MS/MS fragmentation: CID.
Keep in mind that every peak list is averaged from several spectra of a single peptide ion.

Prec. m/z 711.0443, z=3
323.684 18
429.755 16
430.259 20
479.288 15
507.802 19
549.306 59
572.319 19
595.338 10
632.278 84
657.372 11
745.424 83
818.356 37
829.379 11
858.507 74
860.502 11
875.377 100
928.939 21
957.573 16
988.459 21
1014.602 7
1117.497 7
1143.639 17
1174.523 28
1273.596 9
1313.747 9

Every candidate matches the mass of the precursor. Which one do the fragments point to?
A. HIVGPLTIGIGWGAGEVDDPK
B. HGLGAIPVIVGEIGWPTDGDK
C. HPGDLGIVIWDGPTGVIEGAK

B (HGLGAIPVIVGEIGWPTDGDK). Matched ions (b and y): 0 for A, 20 for B and 0 for C.

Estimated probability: 99%
Peak annotations:
* 323.684 = b(7)^2
* 429.755 = b(9)^2
* 479.288 = b(10)^2
* 507.802 = b(11)^2
* 549.306 = b(6)
* 572.319 = b(12)^2
* 595.338 = internal-PVIVGE
* 632.278 = y(6)
* 657.372 = b(14)^2
* 745.424 = b(8)
* 818.356 = y(7)
* 858.507 = b(9)
* 875.377 = y(8)
* 957.573 = b(10)
* 988.459 = y(9)
* 1014.602 = b(11)
* 1117.497 = y(10)
* 1143.639 = b(12)
* 1174.523 = y(11)
* 1273.596 = y(12)
* 1313.747 = b(14)